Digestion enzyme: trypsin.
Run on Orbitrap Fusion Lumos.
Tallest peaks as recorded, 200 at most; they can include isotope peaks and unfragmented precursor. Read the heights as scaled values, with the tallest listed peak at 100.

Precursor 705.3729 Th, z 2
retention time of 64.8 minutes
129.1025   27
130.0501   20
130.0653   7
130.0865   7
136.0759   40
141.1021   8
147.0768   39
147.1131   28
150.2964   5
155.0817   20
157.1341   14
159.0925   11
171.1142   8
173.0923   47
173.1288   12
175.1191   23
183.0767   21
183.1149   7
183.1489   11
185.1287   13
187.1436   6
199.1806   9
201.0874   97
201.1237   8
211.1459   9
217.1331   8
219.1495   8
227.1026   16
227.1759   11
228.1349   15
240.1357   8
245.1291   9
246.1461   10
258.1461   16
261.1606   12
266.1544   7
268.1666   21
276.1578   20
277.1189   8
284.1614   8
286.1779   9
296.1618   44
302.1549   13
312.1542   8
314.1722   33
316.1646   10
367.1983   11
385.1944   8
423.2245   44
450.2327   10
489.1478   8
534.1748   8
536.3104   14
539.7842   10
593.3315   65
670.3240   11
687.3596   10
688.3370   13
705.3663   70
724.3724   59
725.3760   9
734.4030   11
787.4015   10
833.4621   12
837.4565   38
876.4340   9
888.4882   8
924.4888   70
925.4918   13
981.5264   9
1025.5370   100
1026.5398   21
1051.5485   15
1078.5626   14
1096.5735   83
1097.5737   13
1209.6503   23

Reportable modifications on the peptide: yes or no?
No.

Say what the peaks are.
147.11 y1+ | 276.16 y2+ | 423.22 y3+ | 536.31 y4+ | 593.33 y5+ | 724.37 y6+ | 837.46 y7+ | 924.49 y8+ | 1025.54 y9+ | 1096.57 y10+ | 1209.65 y11+ | 201.09 b2+ | 314.17 b3+ | 129.10 y1-H2O+ | 130.09 y1-NH3+ | 258.15 y2-H2O+ | 1078.56 y10-H2O+ | 539.78 y10-H2O++ | 183.08 b2-H2O+ | 296.16 b3-H2O+ | 367.20 b4-H2O+ | 173.09 a2+ | 286.18 a3+ | 157.13 internal AL-CO | 171.11 internal GI | 173.13 internal SL-CO | 183.11 internal SL-H2O | 185.13 internal AL | 201.12 internal SL | 261.16 internal IF | 277.12 internal FE | 302.15 internal LMG | 725.38 y6+ 13C | 925.49 y8+ 13C | 1026.54 y9+ 13C | 1097.57 y10+ 13C

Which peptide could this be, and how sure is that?
EALATSLMGIFEK
Estimated confidence: very strong, 99%
Other possibilities: -